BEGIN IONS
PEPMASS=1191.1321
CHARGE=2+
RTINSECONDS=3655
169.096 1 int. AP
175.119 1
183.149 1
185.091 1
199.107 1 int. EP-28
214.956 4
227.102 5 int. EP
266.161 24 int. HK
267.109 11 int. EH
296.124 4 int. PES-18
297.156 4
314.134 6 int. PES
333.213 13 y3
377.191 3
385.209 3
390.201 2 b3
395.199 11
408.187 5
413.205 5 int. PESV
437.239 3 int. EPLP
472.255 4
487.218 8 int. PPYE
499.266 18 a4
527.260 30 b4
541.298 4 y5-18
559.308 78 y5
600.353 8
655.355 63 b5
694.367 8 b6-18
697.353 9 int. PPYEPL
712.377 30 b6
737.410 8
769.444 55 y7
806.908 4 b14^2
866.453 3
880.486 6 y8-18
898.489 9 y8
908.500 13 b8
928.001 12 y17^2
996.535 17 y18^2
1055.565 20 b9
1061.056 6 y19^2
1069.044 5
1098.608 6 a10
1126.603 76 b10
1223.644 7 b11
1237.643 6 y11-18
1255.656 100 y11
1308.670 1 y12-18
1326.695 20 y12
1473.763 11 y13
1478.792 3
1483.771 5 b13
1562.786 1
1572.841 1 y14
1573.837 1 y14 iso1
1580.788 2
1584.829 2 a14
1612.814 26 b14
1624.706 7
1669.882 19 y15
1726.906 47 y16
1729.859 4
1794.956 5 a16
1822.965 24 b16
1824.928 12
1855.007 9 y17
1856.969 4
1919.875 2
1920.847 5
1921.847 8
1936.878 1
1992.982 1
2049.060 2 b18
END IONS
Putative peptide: FLEHKGPVFAPPYEPLPESVK
Confidence in the match: firm
Molecular formula: C115H169N25O30; Precursor mass error: +1.2 ppm; Cleavages seen: 14 of 20; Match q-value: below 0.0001; Protein: DNA topoisomerase 1 (Top1, Q04750); Protein positions: 221-241; Taxon: Mus musculus; Residues the ladder does not order: F1-L2, P12-Y13, P15-L16, P17-E18, S19-K21

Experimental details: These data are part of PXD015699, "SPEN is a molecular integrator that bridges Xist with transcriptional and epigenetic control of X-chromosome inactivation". Material from Mus musculus was analysed. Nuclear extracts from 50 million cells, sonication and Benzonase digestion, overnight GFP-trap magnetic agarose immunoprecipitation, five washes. Sample conditions: material: nuclear extract; extract: GFP-trap immunoprecipitate. The proteins had been digested by trypsin. Recorded with HCD fragmentation (instrument: Q Exactive HF-X).